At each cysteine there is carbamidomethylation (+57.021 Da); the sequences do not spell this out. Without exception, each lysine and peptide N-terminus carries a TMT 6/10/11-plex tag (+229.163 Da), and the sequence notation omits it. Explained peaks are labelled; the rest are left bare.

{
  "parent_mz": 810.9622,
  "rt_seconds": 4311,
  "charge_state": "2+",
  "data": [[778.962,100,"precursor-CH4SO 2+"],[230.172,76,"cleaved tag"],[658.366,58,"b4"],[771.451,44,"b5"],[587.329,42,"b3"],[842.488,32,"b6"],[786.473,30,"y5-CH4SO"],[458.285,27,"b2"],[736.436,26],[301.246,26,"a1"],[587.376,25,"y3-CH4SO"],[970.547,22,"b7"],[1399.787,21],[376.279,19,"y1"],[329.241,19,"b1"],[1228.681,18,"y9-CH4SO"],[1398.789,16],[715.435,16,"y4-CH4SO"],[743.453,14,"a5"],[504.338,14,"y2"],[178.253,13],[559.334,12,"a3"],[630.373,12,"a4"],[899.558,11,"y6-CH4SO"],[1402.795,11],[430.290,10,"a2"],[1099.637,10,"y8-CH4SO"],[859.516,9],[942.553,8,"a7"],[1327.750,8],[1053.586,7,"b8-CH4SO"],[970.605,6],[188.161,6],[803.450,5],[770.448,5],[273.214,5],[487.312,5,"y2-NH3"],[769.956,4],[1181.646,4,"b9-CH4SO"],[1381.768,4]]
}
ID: VEEAIAQM(ox)QK
Confidence: 0.99
Modified residues: oxidation on M8
Theoretical neutral mass: 1619.8958 Da
Explained intensity: 83%
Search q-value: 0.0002
Protein match: Methyl-accepting chemotaxis sensory transducer (Dhaf_3136, B8G098)
Residues: 463-472
Measured neutral mass: 1619.910 Da
Residues the ladder does not order: none

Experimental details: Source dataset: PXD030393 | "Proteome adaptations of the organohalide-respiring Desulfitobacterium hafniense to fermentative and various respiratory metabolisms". The sample analysed here came from Desulfitobacterium hafniense DCB-2. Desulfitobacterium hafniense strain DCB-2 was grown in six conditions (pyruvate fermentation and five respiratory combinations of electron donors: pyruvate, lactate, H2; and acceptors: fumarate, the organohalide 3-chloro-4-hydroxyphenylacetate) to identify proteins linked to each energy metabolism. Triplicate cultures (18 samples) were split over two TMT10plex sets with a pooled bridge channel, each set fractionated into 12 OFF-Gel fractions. The sample: strain: DCB-2; material: cells; extract: OFF-Gel peptide fraction; fraction: 02. Digestion of the proteins employed trypsin. MS instrument: Orbitrap Fusion Lumos | fragmentation: HCD.